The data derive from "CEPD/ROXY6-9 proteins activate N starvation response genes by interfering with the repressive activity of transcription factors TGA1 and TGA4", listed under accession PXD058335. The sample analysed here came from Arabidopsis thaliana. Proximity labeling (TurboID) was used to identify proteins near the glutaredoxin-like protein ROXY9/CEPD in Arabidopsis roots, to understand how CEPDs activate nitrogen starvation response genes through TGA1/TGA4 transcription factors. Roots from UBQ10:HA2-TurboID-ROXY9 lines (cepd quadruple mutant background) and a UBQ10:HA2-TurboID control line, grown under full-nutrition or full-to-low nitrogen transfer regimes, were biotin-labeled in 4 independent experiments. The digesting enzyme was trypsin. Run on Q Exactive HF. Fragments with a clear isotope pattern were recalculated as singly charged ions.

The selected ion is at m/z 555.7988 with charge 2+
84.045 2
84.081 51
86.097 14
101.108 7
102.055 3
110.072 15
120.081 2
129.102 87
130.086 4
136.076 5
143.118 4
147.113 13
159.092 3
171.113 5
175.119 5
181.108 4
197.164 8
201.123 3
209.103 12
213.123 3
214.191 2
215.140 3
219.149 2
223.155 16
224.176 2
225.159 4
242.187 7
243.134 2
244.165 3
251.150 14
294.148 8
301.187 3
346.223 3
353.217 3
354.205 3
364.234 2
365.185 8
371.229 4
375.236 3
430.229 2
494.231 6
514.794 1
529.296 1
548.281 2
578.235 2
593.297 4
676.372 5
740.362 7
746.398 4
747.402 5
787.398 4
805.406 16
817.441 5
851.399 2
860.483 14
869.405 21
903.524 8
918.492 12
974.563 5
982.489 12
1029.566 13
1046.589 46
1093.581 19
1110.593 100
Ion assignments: 147.113 (y1) | 294.148 (y2) | 365.185 (y3) | 494.231 (y4) | 593.297 (y5) | 740.362 (y6) | 869.405 (y7) | 982.489 (y8) | 242.187 (b2) | 371.229 (b3) | 746.398 (b6) | 817.441 (b7) | 129.102 (y1-18) | 130.086 (y1-17) | 301.187 (y3-64) | 430.229 (y4-64) | 529.296 (y5-64) | 805.406 (y7-64) | 851.399 (y7-18) | 918.492 (y8-64) | 224.176 (b2-18) | 225.159 (b2-17) | 353.217 (b3-18) | 354.205 (b3-17) | 101.108 (a1) | 214.191 (a2) | 84.045 (E-18 immonium) | 84.081 (K-17 immonium) | 86.097 (L/I immonium) | 102.055 (E immonium) | 120.081 (F immonium)
Match: KLEFVEAM(ox)K
Confidence in the match: 0.99
Modifications: oxidation on M8
Molecular formula: C50H83N11O15S
Precursor error: +3.6 ppm
Bond coverage: 8 of 8
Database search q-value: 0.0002
Precursor neutral mass: 1109.583 Da
Order not fixed by the main ion series: none